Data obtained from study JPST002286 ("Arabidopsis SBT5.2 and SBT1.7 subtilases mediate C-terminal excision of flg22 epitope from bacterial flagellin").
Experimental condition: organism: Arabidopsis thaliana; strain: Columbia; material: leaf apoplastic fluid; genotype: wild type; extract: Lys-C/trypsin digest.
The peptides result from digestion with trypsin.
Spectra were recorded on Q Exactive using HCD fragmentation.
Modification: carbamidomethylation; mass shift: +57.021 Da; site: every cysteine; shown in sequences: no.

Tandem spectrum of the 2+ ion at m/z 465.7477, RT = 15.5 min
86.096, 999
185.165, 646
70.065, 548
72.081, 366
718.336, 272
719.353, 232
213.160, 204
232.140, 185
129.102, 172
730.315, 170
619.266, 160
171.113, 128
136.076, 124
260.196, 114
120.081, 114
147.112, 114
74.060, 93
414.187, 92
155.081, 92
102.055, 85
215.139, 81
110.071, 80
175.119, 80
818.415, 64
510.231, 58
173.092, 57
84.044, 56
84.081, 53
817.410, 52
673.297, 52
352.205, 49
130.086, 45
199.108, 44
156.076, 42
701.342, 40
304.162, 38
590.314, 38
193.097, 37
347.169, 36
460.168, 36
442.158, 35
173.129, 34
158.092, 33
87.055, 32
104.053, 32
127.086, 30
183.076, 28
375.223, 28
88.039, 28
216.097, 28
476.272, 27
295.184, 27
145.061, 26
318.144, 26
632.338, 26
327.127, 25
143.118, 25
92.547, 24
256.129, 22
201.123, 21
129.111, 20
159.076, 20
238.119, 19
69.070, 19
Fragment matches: y1 = 175.119; y2 = 304.162; y5 = 619.266; y6 = 718.336; y7 = 817.410; b2 = 213.160; y1-NH3 = 158.092; a2 = 185.165; imm V = 72.081; imm E-H2O = 84.044; imm L/I = 86.096; imm E = 102.055
Assignment: IVVGEEER (98%)
Modified residues: none | Calculated mass: 929.4818 Da | Matched intensity: 45% | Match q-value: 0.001 | Measured neutral mass: 929.481 Da | Residues the ladder does not order: G4-E6